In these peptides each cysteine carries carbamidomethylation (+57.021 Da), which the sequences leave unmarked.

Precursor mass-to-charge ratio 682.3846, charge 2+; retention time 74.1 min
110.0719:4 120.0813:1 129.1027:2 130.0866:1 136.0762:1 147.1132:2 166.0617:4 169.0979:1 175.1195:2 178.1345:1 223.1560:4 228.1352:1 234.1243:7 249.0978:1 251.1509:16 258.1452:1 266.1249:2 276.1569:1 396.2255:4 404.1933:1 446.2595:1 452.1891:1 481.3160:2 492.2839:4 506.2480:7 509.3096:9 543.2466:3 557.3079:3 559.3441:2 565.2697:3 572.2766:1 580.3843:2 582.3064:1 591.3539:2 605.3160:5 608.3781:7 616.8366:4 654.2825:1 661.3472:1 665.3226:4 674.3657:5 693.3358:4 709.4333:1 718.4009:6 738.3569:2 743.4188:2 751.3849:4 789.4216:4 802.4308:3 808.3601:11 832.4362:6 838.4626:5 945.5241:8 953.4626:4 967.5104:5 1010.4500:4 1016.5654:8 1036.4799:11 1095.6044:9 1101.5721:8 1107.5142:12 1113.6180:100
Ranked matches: {"LHPALNLVTEEK": 0.99}
Mods: none; Chemical formula: C61H102N16O19; Precursor mass error: +2.9 ppm; Cleavages seen: 9 of 11; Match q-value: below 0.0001; Taxon: Toxoplasma gondii; Order not shown by the fragments: L1-H2, T9-E10
Fragment annotation:
- 110.0719: imm H
- 129.1027: y1-18
- 130.0866: y1-17
- 147.1132: y1
- 169.0979: internal-PA
- 223.1560: a2
- 228.1352: internal-LN
- 251.1509: b2
- 258.1452: y2-18
- 276.1569: y2
- 396.2255: internal-PALN
- 506.2480: y4
- 509.3096: internal-PALNL
- 557.3079: y10^2
- 605.3160: y5
- 608.3781: internal-PALNLV
- 616.8366: y11-18^2
- 718.4009: y6
- 832.4362: y7
- 945.5241: y8
- 1016.5654: y9
- 1095.6044: y10-18
- 1113.6180: y10

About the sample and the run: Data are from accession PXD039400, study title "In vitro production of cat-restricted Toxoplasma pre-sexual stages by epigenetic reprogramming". Species listed for the study: Homo sapiens and Toxoplasma gondii RH. Conditions of this sample: strain: RH AP2XII-1 mAID / AP2XI-2 mAID; material: infected human foreskin fibroblast cells; genotype: AP2XII-1 and AP2XI-2 conditional double knockdown (auxin-inducible degron); treatment: indole-3-acetic acid (AP2 depletion); time: 48 h; medium: DMEM with 10% fetal bovine serum. Proteins were subjected to digestion with trypsin. Instrument used: Q Exactive HF.